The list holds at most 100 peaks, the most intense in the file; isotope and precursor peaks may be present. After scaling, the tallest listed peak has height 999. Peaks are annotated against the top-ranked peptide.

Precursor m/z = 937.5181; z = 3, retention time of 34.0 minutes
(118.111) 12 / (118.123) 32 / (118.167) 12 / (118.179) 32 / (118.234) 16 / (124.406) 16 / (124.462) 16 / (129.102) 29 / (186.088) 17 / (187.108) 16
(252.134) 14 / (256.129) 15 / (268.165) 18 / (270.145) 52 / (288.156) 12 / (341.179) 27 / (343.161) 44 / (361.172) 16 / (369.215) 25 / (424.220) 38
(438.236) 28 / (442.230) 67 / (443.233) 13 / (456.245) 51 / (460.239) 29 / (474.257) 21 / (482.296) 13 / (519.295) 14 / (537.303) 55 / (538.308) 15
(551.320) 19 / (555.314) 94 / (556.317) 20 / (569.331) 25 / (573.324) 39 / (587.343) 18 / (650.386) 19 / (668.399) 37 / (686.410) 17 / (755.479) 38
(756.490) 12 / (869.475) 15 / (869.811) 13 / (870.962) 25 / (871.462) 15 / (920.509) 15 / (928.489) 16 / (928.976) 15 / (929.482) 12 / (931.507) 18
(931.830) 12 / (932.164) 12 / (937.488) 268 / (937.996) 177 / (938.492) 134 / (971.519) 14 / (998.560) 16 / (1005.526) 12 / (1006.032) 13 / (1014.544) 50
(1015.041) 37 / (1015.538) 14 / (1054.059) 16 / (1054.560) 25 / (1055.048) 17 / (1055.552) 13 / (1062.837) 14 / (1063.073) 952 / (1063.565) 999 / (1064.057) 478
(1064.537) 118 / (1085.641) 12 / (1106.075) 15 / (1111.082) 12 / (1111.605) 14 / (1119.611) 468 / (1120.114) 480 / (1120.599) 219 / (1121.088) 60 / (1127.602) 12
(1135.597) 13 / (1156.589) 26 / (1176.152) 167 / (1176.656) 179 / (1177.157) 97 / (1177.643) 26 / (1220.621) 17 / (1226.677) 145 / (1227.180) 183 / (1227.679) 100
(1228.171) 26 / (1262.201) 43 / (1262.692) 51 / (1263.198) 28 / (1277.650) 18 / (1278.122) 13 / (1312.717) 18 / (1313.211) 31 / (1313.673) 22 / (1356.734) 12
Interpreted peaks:
755.479 y7
998.560 y10 +AGD
1127.602 y11 +E
1226.677 y12 +V
870.962 y17++
920.509 y18++ +V
1014.544 y20++ +ST
1063.073 y21++ +P
1119.611 y22++ +L
1176.152 y23++ +I
1262.201 y25++ +AT
1312.717 y26++ +T
187.108 b2 +VS
288.156 b3 +T
460.239 b5 +AT
573.324 b6 +I
686.410 b7 +L
1005.526 y20-H2O++
1054.059 y21-H2O++
1054.560 y21-NH3++
1111.082 y22-NH3++
270.145 b3-H2O
341.179 b4-H2O
442.230 b5-H2O
555.314 b6-H2O
668.399 b7-H2O
931.507 prec-H2O+++
931.830 prec-NH3+++
343.161 internal-AGDV
361.172 internal-STAT
443.233 b5-H2O isotope
556.317 b6-H2O isotope
871.462 y17++ isotope
932.164 prec-NH3+++ isotope
1006.032 y20-H2O++ isotope
1015.041 y20++ isotope
1015.538 y20++ 2nd isotope
1063.565 y21++ isotope
1120.114 y22++ isotope
1176.656 y23++ isotope
1177.157 y23++ 2nd isotope
1227.679 y12 isotope
1262.692 y25++ isotope
1263.198 y25++ 2nd isotope
1313.211 y26++ isotope
Ranking:
1) VSTATILPSTVTAGERVEAGDVVVSVRP (near certain, 99%)
PTMs: none; Formula: C121H208N34O42; Theoretical neutral mass: 2809.5185 Da; Error: +5.0 ppm; Bonds covered: 12 of 27; Taxon: Akkermansia muciniphila; Observed mass: 2809.532 Da; Order taken from the database: V1-S2, A4-T5, S9-T10, T12-R16, A19-D21, V22-P28

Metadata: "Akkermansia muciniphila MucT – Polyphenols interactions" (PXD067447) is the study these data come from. The sample originates from Akkermansia muciniphila ATCC BAA-835. Experimental condition: strain: MucT (ATCC BAA-835); material: cells; medium: basal medium; treatment: vehicle control; time: 21 h. The protease here was trypsin. Which instrument and fragmentation? Orbitrap Exploris 480 and HCD.